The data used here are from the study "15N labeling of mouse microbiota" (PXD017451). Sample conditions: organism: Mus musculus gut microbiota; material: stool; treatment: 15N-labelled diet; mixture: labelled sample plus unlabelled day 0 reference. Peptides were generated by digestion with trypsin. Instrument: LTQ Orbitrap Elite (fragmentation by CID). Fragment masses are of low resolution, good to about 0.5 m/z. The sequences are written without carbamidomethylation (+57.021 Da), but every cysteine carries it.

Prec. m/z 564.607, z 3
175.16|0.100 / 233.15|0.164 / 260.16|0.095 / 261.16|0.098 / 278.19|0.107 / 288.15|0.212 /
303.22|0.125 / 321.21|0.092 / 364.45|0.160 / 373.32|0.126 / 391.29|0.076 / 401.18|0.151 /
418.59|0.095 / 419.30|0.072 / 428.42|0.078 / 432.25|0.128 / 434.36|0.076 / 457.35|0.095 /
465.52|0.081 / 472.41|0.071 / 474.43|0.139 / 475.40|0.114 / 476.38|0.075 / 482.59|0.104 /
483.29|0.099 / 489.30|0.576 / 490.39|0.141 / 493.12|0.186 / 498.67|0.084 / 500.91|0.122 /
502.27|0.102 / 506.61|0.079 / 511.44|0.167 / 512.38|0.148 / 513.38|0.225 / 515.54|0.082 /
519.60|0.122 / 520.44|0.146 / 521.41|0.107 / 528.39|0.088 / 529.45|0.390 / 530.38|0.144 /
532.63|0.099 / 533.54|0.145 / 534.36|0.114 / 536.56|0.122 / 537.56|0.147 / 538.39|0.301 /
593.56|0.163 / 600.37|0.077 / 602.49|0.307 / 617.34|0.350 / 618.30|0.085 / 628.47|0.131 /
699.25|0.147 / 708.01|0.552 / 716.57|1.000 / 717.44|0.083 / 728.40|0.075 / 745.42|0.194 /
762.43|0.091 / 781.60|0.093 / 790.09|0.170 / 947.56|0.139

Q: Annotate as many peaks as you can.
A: [(716.57, "y12(2+)"), (489.30, "y4"), (529.45, "b9-H2O(2+)"), (617.34, "y5"), (602.49, "b10(2+)"), (538.39, "b9(2+)"), (745.42, "y6"), (790.09, "y13(2+)"), (233.15, "a2"), (490.39, "y4 iso1"), (947.56, "b8"), (474.43, "b8(2+)"), (432.25, "y3"), (303.22, "y2"), (175.16, "y1"), (261.16, "b2"), (762.43, "b6"), (618.30, "y5 iso1"), (428.42, "y7-H2O(2+)"), (600.37, "y5-NH3"), (728.40, "y6-NH3")]

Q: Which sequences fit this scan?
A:
  LFSREEGQQQGEQR (near certain)

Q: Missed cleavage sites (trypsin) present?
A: 1, namely after R4.

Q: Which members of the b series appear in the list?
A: b2, b6, b8, b9 and b10.

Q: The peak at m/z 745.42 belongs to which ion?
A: m/z 745.42 represents y6, namely the last 6 residues (QQGEQR), charge 1+.